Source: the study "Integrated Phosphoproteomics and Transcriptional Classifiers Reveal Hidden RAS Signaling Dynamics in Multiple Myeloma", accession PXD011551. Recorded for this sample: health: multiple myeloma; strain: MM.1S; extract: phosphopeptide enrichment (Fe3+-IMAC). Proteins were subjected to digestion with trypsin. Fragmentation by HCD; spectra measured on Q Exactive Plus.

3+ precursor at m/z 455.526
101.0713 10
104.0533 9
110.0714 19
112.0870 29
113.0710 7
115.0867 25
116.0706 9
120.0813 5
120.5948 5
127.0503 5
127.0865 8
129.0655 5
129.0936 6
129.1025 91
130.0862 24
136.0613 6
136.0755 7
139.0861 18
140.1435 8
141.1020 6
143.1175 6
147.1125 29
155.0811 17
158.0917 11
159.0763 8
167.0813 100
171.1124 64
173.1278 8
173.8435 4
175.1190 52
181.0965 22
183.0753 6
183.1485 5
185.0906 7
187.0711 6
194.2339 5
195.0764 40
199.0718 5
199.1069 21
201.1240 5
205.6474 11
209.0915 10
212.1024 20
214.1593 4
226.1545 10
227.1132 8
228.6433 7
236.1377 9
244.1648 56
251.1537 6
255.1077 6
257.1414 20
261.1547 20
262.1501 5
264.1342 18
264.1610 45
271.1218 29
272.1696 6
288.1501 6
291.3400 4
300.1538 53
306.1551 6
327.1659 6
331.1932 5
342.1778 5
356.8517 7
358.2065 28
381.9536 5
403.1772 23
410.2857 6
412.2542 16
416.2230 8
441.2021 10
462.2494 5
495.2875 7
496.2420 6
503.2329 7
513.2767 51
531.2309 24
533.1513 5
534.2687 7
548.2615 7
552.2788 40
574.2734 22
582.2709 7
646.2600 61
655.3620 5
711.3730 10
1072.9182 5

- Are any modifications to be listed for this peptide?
  Yes; phosphorylation on S8.

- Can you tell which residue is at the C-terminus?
  Lysine (K).

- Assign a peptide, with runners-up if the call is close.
  1. MRDAGDPS[Phospho]PPNK | 0.99

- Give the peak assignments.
  104.0533 Imm-M; 112.0870 Imm-R-NH3; 129.1025 y1-H2O; 130.0862 y1-NH3; 147.1125 y1; 261.1547 y2; 271.1218 b2-NH3; 288.1501 b2; 358.2065 y3; 403.1772 b3; 531.2309 b5; 646.2600 b6

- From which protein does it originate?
  WW domain-containing adapter protein with coiled-coil (WAC, Q9BTA9), residues 46 to 57.